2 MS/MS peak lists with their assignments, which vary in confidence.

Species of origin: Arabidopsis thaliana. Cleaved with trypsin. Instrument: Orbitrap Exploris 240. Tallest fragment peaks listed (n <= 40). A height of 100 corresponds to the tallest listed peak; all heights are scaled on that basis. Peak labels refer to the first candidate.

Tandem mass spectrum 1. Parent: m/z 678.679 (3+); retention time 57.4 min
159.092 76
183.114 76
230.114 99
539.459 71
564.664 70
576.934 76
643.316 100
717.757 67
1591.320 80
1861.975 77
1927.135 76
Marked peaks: nothing assigned
Leading candidate: no reliable match

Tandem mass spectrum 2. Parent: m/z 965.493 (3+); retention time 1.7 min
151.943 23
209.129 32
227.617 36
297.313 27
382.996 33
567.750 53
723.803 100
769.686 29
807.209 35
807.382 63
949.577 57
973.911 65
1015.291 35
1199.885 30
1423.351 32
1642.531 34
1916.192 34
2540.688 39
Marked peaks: nothing assigned
Leading candidate: no reliable match